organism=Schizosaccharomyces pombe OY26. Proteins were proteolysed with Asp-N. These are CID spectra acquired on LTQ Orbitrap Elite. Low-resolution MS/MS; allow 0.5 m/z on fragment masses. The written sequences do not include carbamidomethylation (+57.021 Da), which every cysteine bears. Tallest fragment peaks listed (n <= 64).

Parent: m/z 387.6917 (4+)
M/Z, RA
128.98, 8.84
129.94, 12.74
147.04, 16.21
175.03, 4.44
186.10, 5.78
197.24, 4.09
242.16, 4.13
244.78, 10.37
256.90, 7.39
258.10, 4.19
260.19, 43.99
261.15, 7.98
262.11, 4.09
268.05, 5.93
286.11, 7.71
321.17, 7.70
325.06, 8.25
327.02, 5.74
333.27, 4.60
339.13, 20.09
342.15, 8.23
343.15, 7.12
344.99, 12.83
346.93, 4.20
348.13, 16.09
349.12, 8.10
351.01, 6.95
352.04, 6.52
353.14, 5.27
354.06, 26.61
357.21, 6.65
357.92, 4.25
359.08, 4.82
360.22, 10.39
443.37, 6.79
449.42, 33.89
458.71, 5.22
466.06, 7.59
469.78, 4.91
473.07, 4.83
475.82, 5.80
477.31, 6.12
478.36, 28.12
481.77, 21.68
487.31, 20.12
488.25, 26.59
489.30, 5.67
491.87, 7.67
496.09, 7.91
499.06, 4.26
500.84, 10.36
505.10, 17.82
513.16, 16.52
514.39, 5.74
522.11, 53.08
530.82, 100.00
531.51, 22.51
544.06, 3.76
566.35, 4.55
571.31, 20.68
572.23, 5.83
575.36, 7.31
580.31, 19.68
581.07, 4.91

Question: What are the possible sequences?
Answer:
* DSTHGRFDGSVEIK - 0.99

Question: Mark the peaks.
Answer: y1 at 147.04, y2 at 260.19, y4 at 488.25, y4^2+ at 244.78, y5 at 575.36, y12^3+ at 449.42, b9^2+ at 487.31, b10^2+ at 530.82, b11^2+ at 580.31, y1-H2O at 128.98, b11-H2O^2+ at 571.31, a2 at 175.03, b9-H2O^2+ or y13^3+ at 478.36, b10-H2O^2+ or b10-NH3^2+ at 522.11, y4 isotope at 489.30

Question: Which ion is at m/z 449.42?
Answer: For m/z 449.42, the assignment is y12^3+: the last 12 residues (THGRFDGSVEIK), charge 3+.